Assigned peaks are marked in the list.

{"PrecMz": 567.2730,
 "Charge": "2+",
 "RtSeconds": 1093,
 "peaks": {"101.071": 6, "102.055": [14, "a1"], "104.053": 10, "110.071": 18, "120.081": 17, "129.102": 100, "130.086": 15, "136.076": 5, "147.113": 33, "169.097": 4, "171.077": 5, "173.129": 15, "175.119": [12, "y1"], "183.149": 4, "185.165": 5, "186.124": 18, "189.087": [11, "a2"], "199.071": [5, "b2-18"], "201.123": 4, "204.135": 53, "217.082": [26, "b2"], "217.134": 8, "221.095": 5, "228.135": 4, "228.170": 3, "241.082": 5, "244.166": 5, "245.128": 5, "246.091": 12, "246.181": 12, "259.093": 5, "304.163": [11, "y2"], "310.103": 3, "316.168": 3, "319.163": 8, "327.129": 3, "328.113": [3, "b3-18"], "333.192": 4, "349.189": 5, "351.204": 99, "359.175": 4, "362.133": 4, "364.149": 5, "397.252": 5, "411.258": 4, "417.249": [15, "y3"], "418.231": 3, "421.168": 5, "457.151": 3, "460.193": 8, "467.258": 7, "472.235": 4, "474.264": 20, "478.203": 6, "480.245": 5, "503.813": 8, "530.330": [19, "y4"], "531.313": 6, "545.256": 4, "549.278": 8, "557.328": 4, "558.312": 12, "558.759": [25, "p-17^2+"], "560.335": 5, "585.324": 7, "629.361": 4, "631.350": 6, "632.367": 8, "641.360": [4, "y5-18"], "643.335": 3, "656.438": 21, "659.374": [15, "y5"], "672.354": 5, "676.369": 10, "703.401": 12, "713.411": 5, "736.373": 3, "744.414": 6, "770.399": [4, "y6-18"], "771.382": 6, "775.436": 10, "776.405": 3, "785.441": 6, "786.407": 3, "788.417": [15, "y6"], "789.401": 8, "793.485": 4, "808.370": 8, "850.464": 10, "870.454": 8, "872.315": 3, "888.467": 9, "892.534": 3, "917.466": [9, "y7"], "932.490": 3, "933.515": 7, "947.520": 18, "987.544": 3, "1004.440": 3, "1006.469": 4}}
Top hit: ESEEELIER - 99%
Mods: none; Cleavages seen: 7 of 8; Protein match: Conserved archaeal protein (MMP0001, Q6M1B5); Protein positions: 64-72; Taxon: Methanococcus maripaludis; Order taken from the database: E1-S2

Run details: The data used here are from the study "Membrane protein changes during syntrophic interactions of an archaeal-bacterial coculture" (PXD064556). Species in the dataset: Nitratidesulfovibrio vulgaris str. Hildenborough and Methanococcus maripaludis S2. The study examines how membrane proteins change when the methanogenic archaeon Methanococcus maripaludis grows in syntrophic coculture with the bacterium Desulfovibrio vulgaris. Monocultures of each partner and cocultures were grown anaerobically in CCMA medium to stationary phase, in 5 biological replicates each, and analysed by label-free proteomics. Recorded for this sample: treatment: monoculture; material: whole cells; medium: CCMA medium, anaerobic, 37 °C; time: stationary phase. Peptides were produced with trypsin as the protease. Recorded with HCD fragmentation (instrument: Orbitrap Exploris 480).